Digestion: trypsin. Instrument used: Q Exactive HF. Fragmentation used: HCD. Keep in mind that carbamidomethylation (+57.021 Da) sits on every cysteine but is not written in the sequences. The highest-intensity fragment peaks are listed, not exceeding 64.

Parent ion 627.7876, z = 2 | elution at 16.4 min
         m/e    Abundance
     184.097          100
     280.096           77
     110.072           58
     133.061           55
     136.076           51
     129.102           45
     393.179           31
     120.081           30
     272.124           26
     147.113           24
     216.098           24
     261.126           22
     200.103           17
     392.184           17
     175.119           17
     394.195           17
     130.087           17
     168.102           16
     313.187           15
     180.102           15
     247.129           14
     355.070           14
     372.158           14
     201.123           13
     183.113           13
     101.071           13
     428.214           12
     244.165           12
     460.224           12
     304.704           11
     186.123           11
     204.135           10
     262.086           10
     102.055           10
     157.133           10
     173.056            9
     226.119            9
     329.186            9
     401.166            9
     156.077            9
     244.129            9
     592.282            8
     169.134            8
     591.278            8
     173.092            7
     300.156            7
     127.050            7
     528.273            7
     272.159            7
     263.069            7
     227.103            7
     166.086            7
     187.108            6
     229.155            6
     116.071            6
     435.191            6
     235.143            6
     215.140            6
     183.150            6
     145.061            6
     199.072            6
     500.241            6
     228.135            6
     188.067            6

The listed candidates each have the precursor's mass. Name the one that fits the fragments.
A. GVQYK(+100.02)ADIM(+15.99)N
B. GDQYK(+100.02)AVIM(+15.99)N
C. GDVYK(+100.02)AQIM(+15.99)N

(C)
In terms of matched b and y ions, the counts are 3 for A, 4 for B and 7 for C.

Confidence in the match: 0.90
Identified fragments: 280.096 y2, 133.061 y1, 136.076 imm. Y, 393.179 y3, 272.124 b3, 216.098 y2-CH4SO, 313.187 internal AQI, 101.071 imm. Q, 428.214 internal K(+100.02)AQ, 460.224 internal AQIM(+15.99), 262.086 y2-H2O, 173.056 b2, 244.129 a3, 592.282 y5, 591.278 internal YK(+100.02)AQ, 263.069 y2-NH3, 435.191 b4, 145.061 a2